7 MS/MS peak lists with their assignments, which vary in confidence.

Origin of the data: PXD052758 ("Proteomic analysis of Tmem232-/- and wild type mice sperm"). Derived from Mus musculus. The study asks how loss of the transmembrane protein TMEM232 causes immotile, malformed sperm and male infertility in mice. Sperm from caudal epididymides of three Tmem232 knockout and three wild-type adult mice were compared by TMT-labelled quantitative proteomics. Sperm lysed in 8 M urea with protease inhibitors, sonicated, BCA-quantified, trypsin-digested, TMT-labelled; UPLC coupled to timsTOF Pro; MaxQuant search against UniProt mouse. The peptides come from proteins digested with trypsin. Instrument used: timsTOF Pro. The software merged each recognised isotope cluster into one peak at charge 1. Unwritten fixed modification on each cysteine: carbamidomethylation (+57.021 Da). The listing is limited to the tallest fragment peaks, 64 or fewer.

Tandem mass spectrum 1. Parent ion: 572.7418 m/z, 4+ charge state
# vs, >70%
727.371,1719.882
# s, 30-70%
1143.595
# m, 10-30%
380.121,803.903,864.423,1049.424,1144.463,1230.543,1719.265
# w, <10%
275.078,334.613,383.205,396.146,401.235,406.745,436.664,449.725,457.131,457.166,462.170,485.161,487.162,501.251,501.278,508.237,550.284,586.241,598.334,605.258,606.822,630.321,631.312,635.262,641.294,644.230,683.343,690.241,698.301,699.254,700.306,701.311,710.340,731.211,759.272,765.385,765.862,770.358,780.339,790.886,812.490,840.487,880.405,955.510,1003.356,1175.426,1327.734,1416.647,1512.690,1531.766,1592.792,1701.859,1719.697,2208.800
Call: M(+15.99)MS(-18.01)HCNLWDNHHPETPQR
Match confidence: toss-up, 50%
Other candidates: MM(+15.99)S(-18.01)HCNLWDNHHPETPQR, long shot, 35%
The fragments leave the site open.
Protein match: Protein deacetylase HDAC6 (Hdac6, Q9Z2V5)
Organism: Mus musculus
Observed mass: 2286.938 Da
Peak labels, taking the likeliest candidate:
501.278,y4
630.321,y5
727.371,y6
864.423,y7
501.251,y8++
1230.543,y10
1416.647,y11
485.161,b4
380.121,b6++
436.664,b7++
644.230,b10++
383.205,y3-NH3
710.340,y6-NH3
700.306,y11-NH3++
1512.690,y12-NH3
457.166,a4

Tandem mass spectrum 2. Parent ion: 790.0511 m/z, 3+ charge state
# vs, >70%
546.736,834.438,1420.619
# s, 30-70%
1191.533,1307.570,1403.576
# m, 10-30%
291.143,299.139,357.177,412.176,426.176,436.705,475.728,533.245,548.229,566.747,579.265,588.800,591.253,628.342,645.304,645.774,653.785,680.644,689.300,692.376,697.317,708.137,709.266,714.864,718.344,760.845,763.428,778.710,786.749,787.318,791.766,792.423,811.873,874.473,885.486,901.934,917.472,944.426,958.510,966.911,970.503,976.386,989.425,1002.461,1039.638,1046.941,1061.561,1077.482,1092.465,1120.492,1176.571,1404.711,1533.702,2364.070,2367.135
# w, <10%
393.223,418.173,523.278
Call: AGGMHHVCIEVDNISAAVMDLK with an M+1 precursor
Match confidence: very likely, 90%
Modified residues: only the fixed ones
Chemical formula: C99H163N29O32S3
Protein match: Methylmalonyl-CoA epimerase, mitochondrial (Mcee, Q9D1I5)
Organism: Mus musculus
Observed mass: 2367.131 Da (M+1 peak)
Peak labels:
834.438,y8
1061.561,y10
1176.571,y11
588.800,y11++
1404.711,y13
591.253,b6
1092.465,b10
546.736,b10++
1191.533,b11
653.785,b12++
1420.619,b13
1533.702,b14
1403.576,b13-NH3
2367.135,p

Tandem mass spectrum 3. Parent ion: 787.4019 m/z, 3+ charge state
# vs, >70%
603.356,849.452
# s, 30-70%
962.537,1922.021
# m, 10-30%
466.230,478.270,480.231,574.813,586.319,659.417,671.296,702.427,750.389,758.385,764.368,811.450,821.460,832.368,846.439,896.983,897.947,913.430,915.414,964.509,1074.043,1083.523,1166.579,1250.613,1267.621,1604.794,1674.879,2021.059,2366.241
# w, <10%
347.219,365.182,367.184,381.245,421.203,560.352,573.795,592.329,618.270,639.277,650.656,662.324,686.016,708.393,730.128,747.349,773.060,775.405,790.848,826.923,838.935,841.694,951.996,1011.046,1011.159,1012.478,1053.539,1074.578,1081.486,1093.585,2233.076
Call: NLHNITGVLMTDSDFVSAVK(+43.01)R
Match confidence: toss-up, 40%
Observed mass: 2359.184 Da
Peak labels:
603.356,y5
702.427,y6
964.509,y8
1166.579,y10
1267.621,y11
592.329,b5
750.389,b7
849.452,b8
962.537,b9
1093.585,b10
1250.613,y11-NH3
367.184,b7-NH3++
747.349,b14-H2O++
821.460,a8

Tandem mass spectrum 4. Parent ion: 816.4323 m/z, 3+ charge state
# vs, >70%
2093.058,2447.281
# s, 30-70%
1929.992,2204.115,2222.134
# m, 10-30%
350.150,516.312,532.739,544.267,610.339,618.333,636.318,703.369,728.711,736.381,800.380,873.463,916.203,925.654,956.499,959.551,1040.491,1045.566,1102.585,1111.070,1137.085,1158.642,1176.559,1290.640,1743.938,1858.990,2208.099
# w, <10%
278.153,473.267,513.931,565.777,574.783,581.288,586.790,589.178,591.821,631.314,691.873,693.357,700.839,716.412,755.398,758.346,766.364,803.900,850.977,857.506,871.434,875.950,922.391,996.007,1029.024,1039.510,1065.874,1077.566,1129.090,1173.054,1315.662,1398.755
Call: LLQYADALEHLLSTGQGVVLER, carrying a sodium ion in place of a proton (+21.982 Da) at an undetermined site
Match confidence: very likely, 90%
Protein match: NADH dehydrogenase [ubiquinone] 1 alpha subcomplex subunit 10, mitochondrial (Ndufa10, Q99LC3)
Organism: Mus musculus
Observed mass: 2446.275 Da
Peak labels:
516.312,y4
1045.566,y10
1158.642,y11
1743.938,y16
1858.990,y17
1929.992,y18
2093.058,y19
1111.070,y20++
1039.510,b9
1176.559,b10
1137.085,b21++
956.499,y18-H2O++
2204.115,y20-NH3
636.318,b11-H2O++
693.357,b12-NH3++
736.381,b13-H2O++
2447.281,p

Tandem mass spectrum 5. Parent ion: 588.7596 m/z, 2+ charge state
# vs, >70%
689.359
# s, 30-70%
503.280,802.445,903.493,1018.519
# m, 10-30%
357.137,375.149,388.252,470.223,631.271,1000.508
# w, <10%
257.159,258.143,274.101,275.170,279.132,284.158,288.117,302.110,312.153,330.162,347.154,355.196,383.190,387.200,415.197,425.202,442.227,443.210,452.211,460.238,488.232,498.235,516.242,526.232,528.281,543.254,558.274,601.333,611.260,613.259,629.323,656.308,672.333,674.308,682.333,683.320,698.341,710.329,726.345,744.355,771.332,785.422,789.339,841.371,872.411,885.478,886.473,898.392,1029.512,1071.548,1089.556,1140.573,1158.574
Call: VDAMHGVMGPY
Match confidence: likely, 70%
Observed mass: 1175.505 Da
Peak labels:
279.132,y2
611.260,b6
710.329,b7
841.371,b8
898.392,b9
258.143,a3
682.333,a7

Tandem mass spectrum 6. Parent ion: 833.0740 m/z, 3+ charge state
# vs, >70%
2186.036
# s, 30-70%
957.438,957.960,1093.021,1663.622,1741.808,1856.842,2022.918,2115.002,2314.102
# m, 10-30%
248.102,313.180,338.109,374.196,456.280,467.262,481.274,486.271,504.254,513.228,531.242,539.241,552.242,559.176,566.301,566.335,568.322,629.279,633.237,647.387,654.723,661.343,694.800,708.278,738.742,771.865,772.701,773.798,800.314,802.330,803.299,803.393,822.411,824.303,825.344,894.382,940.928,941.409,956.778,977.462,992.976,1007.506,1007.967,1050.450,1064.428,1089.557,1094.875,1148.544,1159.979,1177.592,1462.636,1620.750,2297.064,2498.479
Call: ALQATVGN(+0.98)SYKCNTEEHIFVSK
Match confidence: long shot, 30%
Other candidates: ALQATVGNSYKCN(+0.98)TEEHIFVSK, long shot, 25%
The fragments leave the site open.
Observed mass: 2496.200 Da
Peak labels, taking the likeliest candidate:
1089.557,y9
1741.808,y14
1856.842,y15
957.438,y16++
1093.021,y19++
1148.544,y20-NH3++
467.262,b5-H2O
566.335,b6-H2O
1620.750,b15-H2O

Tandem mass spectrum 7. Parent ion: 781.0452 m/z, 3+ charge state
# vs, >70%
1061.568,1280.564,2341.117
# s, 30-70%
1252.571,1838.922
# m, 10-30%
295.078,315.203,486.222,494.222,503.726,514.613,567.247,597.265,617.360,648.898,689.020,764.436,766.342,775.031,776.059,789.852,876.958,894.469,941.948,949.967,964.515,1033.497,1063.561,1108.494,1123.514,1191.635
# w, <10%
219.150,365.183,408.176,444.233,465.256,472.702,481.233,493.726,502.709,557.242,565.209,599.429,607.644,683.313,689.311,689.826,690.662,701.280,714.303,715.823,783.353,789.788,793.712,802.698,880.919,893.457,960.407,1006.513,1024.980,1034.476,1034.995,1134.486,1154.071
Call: SGQGLHEGHTFEPAEFIIDTR
Match confidence: near certain, 99%
Modified residues: none
Chemical formula: C103H153N29O34
Protein match: Filamin-A (Flna, Q8BTM8)
Organism: Mus musculus
Observed mass: 2340.114 Da
Peak labels:
617.360,y5
764.436,y6
893.457,y7
964.515,y8
1061.568,y9
949.967,y16++
1006.513,y17++
1034.995,y18++
766.342,b8
1280.564,b12
689.311,b13++
1033.497,b19++
493.726,b10-H2O++
494.222,b10-NH3++
1134.486,b11-NH3
715.823,b14-H2O++
1024.980,b19-NH3++
1252.571,a12
775.031,p-H2O+++
2341.117,p